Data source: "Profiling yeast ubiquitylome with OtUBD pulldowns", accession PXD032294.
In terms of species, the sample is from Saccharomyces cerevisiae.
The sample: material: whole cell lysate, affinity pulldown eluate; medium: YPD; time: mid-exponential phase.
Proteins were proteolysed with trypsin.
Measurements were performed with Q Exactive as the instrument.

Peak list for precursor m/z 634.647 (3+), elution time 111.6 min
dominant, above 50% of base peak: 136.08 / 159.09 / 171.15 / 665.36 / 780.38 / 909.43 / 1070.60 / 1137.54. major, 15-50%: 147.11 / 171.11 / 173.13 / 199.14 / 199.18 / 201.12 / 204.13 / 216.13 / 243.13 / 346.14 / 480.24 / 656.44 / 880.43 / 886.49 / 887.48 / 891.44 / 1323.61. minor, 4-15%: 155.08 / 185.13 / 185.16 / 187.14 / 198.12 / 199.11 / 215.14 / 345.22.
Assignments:
ion	m/z
y1	147.11
y2	204.13
y4	480.24
y6	665.36
y7	780.38
y8	909.43
y10	1137.54
y11	1323.61
b2	216.13
b2-H2O	198.12
b2-NH3	199.11
SI-CO internal	173.13
SI internal	201.12
IE-CO internal	215.14
IE internal	243.13
immonium Y	136.08
immonium W	159.09
Possible peptides:
* SKYSIWDIEDGKFEGK [99%]
Chemical formula: C87H128N20O28 | Matched intensity: 57% | Cleavages seen: 9 of 15 | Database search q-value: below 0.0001 | Source protein: Signal peptidase complex subunit 3 (SPC3, Q12133) | Position in protein: 133-148 | Species: Saccharomyces cerevisiae | Order not fixed by the main ion series: S1-K2, Y3-I5, D7-I8, G11-K12, F13-E14